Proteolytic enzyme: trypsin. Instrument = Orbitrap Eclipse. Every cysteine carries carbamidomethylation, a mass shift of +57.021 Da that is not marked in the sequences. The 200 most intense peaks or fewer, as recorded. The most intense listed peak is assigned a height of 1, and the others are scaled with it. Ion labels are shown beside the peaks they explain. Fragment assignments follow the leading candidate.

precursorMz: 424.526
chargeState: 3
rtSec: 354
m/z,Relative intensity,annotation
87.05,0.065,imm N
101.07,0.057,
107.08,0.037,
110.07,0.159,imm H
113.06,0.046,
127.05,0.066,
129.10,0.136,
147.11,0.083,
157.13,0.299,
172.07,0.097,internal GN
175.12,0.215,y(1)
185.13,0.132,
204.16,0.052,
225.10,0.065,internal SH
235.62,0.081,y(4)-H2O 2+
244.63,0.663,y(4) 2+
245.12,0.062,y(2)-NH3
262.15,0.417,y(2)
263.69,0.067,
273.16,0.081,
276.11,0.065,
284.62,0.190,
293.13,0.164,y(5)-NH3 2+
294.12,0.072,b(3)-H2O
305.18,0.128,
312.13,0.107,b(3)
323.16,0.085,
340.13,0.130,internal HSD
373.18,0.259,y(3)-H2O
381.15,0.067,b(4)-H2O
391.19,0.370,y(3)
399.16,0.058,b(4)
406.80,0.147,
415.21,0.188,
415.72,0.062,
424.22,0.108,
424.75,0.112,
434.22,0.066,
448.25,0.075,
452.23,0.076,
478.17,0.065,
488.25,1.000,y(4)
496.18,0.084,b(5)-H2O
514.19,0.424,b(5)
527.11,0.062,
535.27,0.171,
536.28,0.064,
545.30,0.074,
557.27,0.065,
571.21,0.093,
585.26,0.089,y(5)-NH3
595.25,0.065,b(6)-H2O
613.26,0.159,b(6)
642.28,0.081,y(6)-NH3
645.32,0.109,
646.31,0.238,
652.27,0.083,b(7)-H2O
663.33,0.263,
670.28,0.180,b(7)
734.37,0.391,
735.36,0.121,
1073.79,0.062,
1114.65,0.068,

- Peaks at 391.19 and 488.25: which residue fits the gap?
  gap=97.06; residue=proline (P); residue mass=97.05

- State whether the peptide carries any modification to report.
  No modifications to list.

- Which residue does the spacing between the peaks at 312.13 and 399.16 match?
  Gap of 87.03 observed, consistent with residue mass 87.03 for serine (S).

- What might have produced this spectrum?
  SSHSDVGNPESR (0.99)
Likely co-fragmented peptide: LAQTEGTK, 2+, precursor 424.23. Ions: y(1) 147.11, b(2) 185.13, y(3) 305.18, y(4) 434.22, y(5) 535.27, y(6) 663.33, y(7) 734.37